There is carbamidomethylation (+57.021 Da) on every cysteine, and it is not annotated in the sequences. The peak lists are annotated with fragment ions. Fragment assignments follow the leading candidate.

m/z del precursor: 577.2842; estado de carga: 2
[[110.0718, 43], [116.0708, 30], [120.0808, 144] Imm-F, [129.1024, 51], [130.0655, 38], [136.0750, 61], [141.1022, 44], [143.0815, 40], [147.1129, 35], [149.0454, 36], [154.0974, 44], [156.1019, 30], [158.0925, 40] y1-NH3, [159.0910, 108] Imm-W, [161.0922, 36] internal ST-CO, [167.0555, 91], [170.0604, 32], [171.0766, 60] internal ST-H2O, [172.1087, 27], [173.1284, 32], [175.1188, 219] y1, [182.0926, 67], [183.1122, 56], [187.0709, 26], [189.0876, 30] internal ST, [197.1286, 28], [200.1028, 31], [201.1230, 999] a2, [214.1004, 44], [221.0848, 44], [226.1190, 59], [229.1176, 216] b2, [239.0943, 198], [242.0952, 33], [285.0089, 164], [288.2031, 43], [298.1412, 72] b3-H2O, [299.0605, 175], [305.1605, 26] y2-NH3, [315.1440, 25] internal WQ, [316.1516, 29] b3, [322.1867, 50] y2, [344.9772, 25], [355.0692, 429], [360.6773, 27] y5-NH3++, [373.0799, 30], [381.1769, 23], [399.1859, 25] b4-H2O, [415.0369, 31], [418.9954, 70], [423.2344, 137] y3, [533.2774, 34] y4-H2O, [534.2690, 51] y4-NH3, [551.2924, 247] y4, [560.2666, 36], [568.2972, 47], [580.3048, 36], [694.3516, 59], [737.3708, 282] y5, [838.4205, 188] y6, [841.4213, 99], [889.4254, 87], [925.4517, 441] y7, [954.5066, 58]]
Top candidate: DLSTWQTFR (near certain)
Elemental formula: C52H76N14O16
Precursor mass error: -2.2 ppm
Observed mass: 1152.554 Da
Residues the ladder does not order: D1-L2

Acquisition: Peptides were generated by digestion with trypsin. Data were collected with HCD fragmentation on Q Exactive.